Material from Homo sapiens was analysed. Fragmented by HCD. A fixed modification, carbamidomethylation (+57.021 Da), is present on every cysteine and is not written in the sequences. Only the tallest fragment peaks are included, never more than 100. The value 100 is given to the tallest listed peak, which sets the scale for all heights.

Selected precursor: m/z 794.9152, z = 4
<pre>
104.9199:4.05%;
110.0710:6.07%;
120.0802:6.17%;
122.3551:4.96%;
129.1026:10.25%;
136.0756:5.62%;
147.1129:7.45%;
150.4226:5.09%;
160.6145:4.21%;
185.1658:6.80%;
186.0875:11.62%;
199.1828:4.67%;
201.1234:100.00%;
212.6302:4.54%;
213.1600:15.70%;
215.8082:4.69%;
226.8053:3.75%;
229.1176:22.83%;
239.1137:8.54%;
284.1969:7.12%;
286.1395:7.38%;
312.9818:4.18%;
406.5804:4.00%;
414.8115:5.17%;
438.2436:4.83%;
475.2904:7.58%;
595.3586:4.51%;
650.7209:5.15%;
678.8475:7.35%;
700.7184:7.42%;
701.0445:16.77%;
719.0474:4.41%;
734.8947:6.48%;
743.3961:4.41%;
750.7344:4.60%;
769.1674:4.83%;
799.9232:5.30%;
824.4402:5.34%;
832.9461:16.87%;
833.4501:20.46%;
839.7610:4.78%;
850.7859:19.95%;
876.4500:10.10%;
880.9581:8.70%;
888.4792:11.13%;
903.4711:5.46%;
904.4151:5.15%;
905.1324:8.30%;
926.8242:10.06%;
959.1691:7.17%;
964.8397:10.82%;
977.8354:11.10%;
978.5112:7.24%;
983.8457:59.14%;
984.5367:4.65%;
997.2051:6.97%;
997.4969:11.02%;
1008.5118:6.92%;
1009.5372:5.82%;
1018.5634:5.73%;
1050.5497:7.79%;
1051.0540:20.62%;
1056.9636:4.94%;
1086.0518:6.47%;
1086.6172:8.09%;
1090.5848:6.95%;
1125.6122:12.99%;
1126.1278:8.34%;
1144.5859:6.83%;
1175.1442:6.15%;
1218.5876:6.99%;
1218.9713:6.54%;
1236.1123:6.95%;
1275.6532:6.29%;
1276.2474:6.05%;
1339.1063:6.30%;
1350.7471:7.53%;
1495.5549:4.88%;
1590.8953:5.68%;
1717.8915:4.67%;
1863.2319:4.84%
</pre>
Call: N[+0.9840]LGNDLSNVVDKLEPVLHEGLETVDNTLK (prob. 0.55); else NLGNDLSNVVDKLEPVLHEGLETVDN[+0.9840]TLK (prob. 0.05); else anything else (prob. 0.40)
The site of the modification is ambiguous.
Neutral mass: 3175.632 Da
Fragment matches (best match):
201.1234 → a2
229.1176 → b2
833.4501 → y15++ isotope
832.9461 → y15++
129.1026 → y1-H2O
475.2904 → y4
147.1129 → y1
286.1395 → b3
1236.1123 → b23-NH3++
734.8947 → y13++
110.0710 → immonium H
1009.5372 → y18-NH3++
824.4402 → y15-NH3++